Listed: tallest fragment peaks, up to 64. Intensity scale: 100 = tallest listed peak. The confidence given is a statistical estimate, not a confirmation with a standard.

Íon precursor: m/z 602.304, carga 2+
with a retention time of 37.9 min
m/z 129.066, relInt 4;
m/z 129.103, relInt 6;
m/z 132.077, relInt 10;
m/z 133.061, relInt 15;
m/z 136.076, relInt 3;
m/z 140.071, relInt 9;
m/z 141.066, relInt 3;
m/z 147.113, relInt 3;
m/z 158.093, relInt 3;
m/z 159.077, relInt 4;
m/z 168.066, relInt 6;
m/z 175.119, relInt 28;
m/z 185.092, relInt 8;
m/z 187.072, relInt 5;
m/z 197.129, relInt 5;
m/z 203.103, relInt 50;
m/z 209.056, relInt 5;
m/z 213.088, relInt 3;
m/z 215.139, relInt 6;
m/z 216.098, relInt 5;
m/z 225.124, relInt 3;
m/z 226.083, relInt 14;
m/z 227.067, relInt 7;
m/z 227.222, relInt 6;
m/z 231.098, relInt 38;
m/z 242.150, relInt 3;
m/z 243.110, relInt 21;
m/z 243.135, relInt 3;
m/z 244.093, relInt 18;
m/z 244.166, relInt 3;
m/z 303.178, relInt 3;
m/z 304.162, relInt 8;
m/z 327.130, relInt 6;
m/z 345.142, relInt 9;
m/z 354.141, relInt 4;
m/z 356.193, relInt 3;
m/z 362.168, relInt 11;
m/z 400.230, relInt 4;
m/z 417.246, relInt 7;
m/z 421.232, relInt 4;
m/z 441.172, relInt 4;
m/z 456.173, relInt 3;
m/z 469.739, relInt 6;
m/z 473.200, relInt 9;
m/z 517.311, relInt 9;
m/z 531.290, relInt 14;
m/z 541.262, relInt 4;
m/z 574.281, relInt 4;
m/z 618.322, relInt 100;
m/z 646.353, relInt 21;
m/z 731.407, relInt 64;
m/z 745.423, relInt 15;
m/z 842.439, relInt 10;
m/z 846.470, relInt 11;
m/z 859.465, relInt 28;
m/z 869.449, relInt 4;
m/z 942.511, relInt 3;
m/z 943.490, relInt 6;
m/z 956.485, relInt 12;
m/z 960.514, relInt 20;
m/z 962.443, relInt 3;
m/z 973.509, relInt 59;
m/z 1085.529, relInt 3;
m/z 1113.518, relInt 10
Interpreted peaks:
y(5): 618.322
y(6): 731.407
y(8): 973.509
a(2): 203.103
b(2): 231.098
y(7): 859.465
y(1): 175.119
int. NQ: 243.110
int. EN: 244.093
y(4): 531.290
int. EN-H2O: 226.083
y(8)-NH3: 956.485
y(7)-NH3: 842.439
b(3): 345.142
b(4): 473.200
y(2): 304.162
y(3): 417.246
int. LE-CO: 215.139
b(3)-H2O: 327.130
int. EN-CO: 216.098
y(7)-H2O(2+): 421.232
b(2)-H2O: 213.088
y(9)-NH3: 1085.529
int. LE: 243.135
b(4)-NH3: 456.173
int. NQI: 356.193
int. LE-H2O: 225.124
y(1)-NH3: 158.093
int. QI: 242.150
Possible peptides:
- TENQISNLER (prob. 99%)
PTMs: none | Bond coverage: 8 of 9 | Source protein: Charged multivesicular body protein 6 (chmp6, Q503V0) | Precursor neutral mass: 1202.593 Da | Residues the ladder does not order: T1-E2

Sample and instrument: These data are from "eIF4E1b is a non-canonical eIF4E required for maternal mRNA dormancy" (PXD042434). Source species: Danio rerio. The proteins underwent trypsin digestion. Fragmentation was done with HCD.